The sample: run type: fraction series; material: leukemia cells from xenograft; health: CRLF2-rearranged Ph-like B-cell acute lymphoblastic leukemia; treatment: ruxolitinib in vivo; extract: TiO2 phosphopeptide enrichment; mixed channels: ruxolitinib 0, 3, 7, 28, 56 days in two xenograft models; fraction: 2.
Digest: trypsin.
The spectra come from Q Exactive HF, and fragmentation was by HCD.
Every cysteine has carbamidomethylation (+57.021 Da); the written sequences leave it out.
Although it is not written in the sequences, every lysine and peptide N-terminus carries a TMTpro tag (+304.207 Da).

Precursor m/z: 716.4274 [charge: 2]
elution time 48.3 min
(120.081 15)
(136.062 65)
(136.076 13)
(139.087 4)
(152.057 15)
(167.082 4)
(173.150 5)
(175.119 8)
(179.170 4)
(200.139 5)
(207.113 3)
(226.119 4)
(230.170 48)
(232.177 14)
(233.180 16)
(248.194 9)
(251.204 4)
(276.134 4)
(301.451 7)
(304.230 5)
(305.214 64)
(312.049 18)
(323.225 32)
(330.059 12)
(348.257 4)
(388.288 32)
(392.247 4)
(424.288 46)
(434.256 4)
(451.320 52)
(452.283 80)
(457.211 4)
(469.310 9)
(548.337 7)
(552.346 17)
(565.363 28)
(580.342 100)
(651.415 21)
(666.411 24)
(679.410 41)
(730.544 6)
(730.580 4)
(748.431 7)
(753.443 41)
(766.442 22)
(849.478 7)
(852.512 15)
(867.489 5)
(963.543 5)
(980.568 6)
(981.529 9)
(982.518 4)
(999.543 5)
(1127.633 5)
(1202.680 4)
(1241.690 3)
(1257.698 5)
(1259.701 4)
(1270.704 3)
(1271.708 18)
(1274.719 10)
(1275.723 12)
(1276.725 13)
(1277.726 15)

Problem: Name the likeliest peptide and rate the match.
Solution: FQVSTNK
Confidence: confident
Alternatives: none in contention

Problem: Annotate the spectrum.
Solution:
* 120.081 = imm(F)
* 305.214 = cleaved tag
* 424.288 = a1
* 451.320 = y1
* 452.283 = b1
* 548.337 = y2-NH3
* 552.346 = a2
* 565.363 = y2
* 580.342 = b2
* 651.415 = a3
* 666.411 = y3
* 679.410 = b3
* 748.431 = b4-H2O
* 753.443 = y4
* 766.442 = b4
* 849.478 = b5-H2O
* 852.512 = y5
* 867.489 = b5
* 963.543 = y6-NH3
* 980.568 = y6
* 981.529 = b6